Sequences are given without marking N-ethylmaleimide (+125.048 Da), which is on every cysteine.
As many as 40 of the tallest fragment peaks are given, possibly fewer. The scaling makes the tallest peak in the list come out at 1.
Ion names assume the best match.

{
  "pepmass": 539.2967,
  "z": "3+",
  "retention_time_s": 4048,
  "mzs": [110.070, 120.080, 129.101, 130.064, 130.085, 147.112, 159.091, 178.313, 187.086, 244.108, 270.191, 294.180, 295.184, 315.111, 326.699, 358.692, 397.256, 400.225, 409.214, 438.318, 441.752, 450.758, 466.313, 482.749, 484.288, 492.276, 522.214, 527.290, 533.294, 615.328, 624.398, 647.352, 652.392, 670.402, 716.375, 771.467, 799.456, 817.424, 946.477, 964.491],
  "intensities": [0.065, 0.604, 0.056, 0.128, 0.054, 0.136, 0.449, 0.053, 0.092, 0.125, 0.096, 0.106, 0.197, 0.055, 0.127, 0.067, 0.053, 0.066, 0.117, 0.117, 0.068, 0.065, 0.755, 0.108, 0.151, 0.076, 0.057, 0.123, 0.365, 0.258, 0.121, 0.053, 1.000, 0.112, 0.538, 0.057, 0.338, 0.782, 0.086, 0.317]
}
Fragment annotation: b5+ at 652.392 | y7+ at 817.424 | b4+ at 466.313 | imm. F at 120.080 | y6+ at 716.375 | imm. W at 159.091 | p-H2O+++ at 533.294 | b6+ at 799.456 | y8+ at 964.491 | y5+ at 615.328 | y4+ at 484.288 | y1+ at 147.112 | b5++ at 326.699 | a5+ at 624.398 | a4+ at 438.318 | y7++ at 409.214 | y8++ at 482.749 | b2+ at 270.191 | y8-H2O+ at 946.477 | b8-H2O++ at 492.276 | b7-H2O++ at 441.752 | y6++ at 358.692 | b7++ at 450.758 | imm. H at 110.070 | a6+ at 771.467 | y1-H2O+ at 129.101 | y1-NH3+ at 130.085 | y3+ at 397.256
Candidate: RLPVWFTTMSHLK [99%]
Modifications: none; Monoisotopic mass: 1614.8705 Da; Intensity explained: 86%; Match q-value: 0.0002; Neutral mass: 1614.868 Da; Stretches of unproven order: R1-L2, P3-V4, H11-L12

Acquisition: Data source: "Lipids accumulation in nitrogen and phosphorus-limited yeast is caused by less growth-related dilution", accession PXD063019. The study's record names Yarrowia lipolytica and Rhodotorula toruloides. Conditions of this sample: strain: IFO0880; material: cells; method: label-free data-dependent acquisition, Orbitrap Fusion Lumos. The peptides result from digestion with trypsin. Fragmentation used: HCD.